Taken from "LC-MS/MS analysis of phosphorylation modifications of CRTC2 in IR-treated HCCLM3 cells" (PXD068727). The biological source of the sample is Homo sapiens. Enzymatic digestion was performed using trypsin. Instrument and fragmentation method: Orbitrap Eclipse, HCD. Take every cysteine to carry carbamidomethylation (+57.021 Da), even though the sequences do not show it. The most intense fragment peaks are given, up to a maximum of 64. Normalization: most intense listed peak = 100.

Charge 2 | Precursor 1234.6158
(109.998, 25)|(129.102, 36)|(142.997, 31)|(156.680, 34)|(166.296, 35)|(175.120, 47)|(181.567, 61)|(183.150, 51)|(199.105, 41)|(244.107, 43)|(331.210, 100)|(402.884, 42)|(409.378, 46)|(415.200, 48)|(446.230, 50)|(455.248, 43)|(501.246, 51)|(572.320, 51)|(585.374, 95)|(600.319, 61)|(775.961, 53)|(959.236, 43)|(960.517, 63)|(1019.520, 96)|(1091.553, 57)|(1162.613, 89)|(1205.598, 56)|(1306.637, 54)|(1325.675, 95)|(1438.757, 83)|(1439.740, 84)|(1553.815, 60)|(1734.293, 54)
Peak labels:
| m/z | ion |
|---|---|
| 175.120 | y1 |
| 585.374 | y5 |
| 960.517 | y8 |
| 1162.613 | y10 |
| 1325.675 | y11 |
| 1438.757 | y12 |
| 501.246 | b4 |
| 600.319 | b5 |
| 1306.637 | b11 |
| 572.320 | a5 |
| 415.200 | int WEV |
First choice: KGWEVVESDLYAMNFNPIISR [0.90]
Formula: C112H170N28O33S
Calculated monoisotopic mass: 2467.2206 Da
Precursor mass error: -1.4 ppm
Intensity explained: 39%
Cleavages seen: 8 of 20
Neutral mass: 2467.217 Da
Order taken from the database: K1-E4, V6-D9, A12-M13, N14-N16, P17-S20